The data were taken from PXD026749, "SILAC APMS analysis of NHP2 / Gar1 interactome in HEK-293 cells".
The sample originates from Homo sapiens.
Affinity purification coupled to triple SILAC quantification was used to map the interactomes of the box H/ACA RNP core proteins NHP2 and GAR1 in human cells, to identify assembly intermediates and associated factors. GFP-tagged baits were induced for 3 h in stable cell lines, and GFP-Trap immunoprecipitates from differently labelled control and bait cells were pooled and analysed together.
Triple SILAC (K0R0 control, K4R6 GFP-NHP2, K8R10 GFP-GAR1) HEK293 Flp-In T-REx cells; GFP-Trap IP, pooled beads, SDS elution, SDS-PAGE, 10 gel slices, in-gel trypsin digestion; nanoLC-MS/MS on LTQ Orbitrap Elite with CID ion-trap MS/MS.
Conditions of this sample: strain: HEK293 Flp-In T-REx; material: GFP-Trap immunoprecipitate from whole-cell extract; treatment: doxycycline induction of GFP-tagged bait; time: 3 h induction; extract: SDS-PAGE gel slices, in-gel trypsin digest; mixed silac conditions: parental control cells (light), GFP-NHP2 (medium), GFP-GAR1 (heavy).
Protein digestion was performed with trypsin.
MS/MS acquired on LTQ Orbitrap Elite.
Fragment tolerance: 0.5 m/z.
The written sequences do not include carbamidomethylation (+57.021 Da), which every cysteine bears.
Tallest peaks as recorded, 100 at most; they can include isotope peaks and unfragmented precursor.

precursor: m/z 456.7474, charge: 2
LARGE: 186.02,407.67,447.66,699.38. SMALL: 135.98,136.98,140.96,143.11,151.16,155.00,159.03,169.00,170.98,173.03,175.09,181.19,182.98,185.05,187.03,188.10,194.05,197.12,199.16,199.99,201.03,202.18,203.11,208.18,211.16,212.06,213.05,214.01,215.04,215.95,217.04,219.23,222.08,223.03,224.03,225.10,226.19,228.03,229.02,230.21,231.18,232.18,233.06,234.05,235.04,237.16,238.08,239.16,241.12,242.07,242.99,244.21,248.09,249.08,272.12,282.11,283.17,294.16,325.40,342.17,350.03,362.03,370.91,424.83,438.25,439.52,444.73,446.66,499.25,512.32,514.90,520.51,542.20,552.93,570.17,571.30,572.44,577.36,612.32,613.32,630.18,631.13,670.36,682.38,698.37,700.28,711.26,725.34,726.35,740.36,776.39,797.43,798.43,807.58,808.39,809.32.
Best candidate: NVQLSESK[Label:13C(6)15N(2)]
ID confidence: 0.99
Theoretical neutral mass: 911.4804 Da
Error: -0.1 ppm
Intensity explained: 50%
Bond coverage: 4 of 7
Protein match: Serine/threonine-protein kinase RIO1 (RIOK1, Q9BRS2)
Protein positions: 292-299
Fragment annotation:
ion	m/z
y2	242.07
y5	571.30
y6	699.38
b2	214.01
b3	342.17
b5	542.20
y6-NH3	682.38
b4-NH3	438.25
b7-H2O	740.36
a2	186.02
parent-H2O^2	447.66
y5 13C	572.44
y6 13C	700.28